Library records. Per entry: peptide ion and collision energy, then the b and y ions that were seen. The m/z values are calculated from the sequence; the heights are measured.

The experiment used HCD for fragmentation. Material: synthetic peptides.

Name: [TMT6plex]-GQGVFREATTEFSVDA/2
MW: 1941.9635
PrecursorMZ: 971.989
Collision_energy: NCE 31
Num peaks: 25
205.082 6 y2+
287.192 3 b1+
304.150 2 y3+
415.250 4 b2+
472.272 2 b3+
537.798 2 b8++
538.251 1 y5+
571.340 3 b4+
588.322 3 b9++
638.846 3 b10++
703.367 33 b11++
718.409 2 b5+
776.901 24 b12++
820.418 50 b13++
869.952 25 b14++
927.465 100 b15++
1003.552 1 b7+
1074.589 1 b8+
1175.637 2 b9+
1225.570 1 y11+
1276.685 1 b10+
1372.638 2 y12+
1405.727 4 b11+
1528.728 1 y14+
1552.796 2 b12+

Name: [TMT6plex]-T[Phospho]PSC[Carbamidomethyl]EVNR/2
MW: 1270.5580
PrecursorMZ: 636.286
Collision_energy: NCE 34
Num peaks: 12
175.119 18 y1+
289.162 4 y2+
388.230 12 y3+
411.184 67 b1+
517.273 3 y4+
595.269 2 b3+
677.304 5 y5+
755.300 2 b4+
764.336 6 y6+
861.388 100 y7+
884.342 6 b5+
983.411 5 b6+

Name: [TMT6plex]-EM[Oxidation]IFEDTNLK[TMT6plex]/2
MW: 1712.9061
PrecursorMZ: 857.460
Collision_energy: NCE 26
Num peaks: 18
359.213 41 b1+
376.276 59 y1+
489.360 17 y2+
506.248 20 b2+
603.403 15 y3+
619.332 22 b3+
704.450 100 y4+
766.401 13 b4+
819.477 28 y5+
895.443 16 b5+
948.520 22 y6+
1010.470 51 b6+
1095.588 40 y7+
1111.518 5 b7+
1208.672 16 y8+
1225.561 10 b8+
1338.645 13 b9+
1355.708 8 y9+

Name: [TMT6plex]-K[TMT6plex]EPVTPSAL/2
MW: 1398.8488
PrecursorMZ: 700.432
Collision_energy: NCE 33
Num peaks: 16
132.102 2 y1+
203.139 5 y2+
290.171 6 y3+
387.224 63 y4+
456.800 39 b4++
488.271 15 y5+
507.323 100 b5++
555.850 5 b6++
587.428 9 b1+
599.366 58 b7++
634.884 60 b8++
684.393 6 y7+
716.471 18 b2+
912.592 14 b4+
1013.640 29 b5+
1197.724 1 b7+

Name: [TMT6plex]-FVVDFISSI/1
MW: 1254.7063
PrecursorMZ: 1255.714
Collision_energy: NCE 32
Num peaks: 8
377.239 30 b1+
476.307 40 b2+
575.375 23 b3+
690.402 100 b4+
837.471 44 b5+
950.555 24 b6+
1037.587 11 b7+
1124.619 7 b8+

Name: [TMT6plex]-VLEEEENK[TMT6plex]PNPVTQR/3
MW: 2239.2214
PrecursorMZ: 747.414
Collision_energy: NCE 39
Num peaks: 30
175.119 85 y1+
303.178 15 y2+
329.239 100 b1+
404.225 25 y3+
442.323 48 b2+
503.294 5 y4+
571.365 48 b3+
584.854 20 y8++
600.346 48 y5+
641.875 32 y9++
700.408 32 b4+
706.396 22 y10++
714.389 10 y6+
715.401 88 b8++
763.927 2 b9++
770.918 15 y11++
811.442 98 y7+
820.948 60 b10++
829.450 27 b5+
835.439 12 y12++
869.475 5 b11++
899.960 10 y13++
919.009 12 b12++
956.502 32 y14++
958.493 18 b6+
969.533 2 b13++
1033.562 20 b14++
1072.536 12 b7+
1282.743 5 y9+
1540.828 2 y11+

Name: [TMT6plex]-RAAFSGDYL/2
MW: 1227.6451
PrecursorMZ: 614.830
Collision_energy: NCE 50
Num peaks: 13
132.102 70 y1+
295.165 23 y2+
338.211 27 b4++
381.727 34 b5++
386.271 76 b1+
410.237 47 b6++
457.308 33 b2+
467.751 100 b7++
528.346 36 b3+
675.414 19 b4+
762.446 15 b5+
819.467 34 b6+
934.494 47 b7+

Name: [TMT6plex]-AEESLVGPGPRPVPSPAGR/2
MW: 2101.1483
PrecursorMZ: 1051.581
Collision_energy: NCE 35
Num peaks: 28
175.119 59 y1+
232.140 7 y2+
301.207 30 b1+
400.230 34 y4+
430.250 38 b2+
559.292 51 b3+
584.315 43 y6+
594.336 10 y12++
622.847 16 y13++
646.325 72 b4+
661.867 8 b11++
672.381 10 y14++
728.923 10 y15++
759.409 82 b5+
772.439 75 y16++
780.436 52 y8+
836.960 44 y17++
858.477 100 b6+
915.498 49 b7+
936.015 18 b17++
964.526 31 b18++
1012.551 15 b8+
1069.573 16 b9+
1187.664 16 y12+
1244.686 20 y13+
1322.727 18 b11+
1518.848 10 b13+
1928.044 11 b18+

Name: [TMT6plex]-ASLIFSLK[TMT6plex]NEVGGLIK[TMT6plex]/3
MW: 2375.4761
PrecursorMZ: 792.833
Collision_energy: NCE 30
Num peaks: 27
301.207 30 b1+
376.276 60 y1+
388.239 20 b2+
489.360 20 y2+
501.323 30 b3+
614.407 30 b4+
659.465 20 y4+
659.929 40 b8++
708.453 20 y9++
716.487 70 y5+
716.950 20 b9++
761.476 20 b5+
764.995 10 y10++
781.471 100 b10++
808.511 30 y11++
815.555 50 y6+
831.006 100 b11++
848.508 10 b6+
859.516 30 b12++
882.045 60 y12++
888.027 20 b13++
938.587 40 y13++
944.598 50 y7+
995.129 20 y14++
1001.111 40 b15++
1038.645 50 y15++
1058.641 30 y8+

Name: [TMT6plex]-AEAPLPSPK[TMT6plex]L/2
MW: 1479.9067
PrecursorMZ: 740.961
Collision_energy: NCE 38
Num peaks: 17
301.207 31 b1+
385.752 4 y5++
430.250 100 b2+
489.360 3 y2+
501.287 82 b3+
586.413 85 y3+
598.340 24 b4+
673.445 12 y4+
675.413 16 b9++
711.424 53 b5+
770.497 99 y5+
808.477 2 b6+
883.581 7 y6+
895.509 13 b7+
980.634 31 y7+
1051.671 9 y8+
1180.714 4 y9+